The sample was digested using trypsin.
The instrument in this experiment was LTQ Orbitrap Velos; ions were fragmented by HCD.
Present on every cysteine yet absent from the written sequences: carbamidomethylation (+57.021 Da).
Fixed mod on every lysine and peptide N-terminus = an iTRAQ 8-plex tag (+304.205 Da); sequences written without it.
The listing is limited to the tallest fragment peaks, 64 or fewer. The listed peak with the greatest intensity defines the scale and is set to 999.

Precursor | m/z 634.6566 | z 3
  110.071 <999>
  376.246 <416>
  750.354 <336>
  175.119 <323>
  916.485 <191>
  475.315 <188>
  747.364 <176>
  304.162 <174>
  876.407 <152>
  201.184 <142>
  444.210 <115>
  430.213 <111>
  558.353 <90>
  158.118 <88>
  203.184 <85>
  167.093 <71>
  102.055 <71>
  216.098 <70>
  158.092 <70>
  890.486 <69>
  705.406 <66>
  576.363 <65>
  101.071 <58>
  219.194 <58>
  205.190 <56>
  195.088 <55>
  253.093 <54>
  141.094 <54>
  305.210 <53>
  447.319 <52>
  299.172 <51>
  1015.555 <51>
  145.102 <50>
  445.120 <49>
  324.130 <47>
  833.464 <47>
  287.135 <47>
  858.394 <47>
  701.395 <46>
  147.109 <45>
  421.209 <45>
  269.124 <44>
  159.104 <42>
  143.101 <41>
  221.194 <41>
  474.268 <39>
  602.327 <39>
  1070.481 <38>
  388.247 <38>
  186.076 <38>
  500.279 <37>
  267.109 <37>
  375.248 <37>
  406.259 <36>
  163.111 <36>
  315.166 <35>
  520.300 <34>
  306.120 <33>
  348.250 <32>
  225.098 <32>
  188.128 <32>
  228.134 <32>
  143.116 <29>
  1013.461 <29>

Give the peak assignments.
175.119 [y1], 304.162 [y2], 474.268 [y4], 602.327 [y5], 701.395 [y6], 916.485 [y8], 1015.555 [y9], 406.259 [b1], 520.300 [b2], 750.354 [b4], 444.210 [b5++], 158.092 [y1-NH3], 287.135 [y2-NH3], 216.098 [int(SQ)], 225.098 [int(DH-CO)], 228.134 [int(QV)], 253.093 [int(DH)], 299.172 [int(VQA)], 315.166 [int(VSQ)], 101.071 [immonium Q], 102.055 [immonium E], 110.071 [immonium H], 305.210 [tag ion]

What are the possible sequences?
TNDDHVSQVQAVER
Certainty: confident, 99%
Likely interfering peptide: AVTEQGHELSNEER [z=3] - 475.315 [b2], 576.363 [b3], 705.406 [b4], 747.364 [y6], 833.464 [b5], 876.407 [y7], 890.486 [b6], 1013.461 [y8], 1070.481 [y9]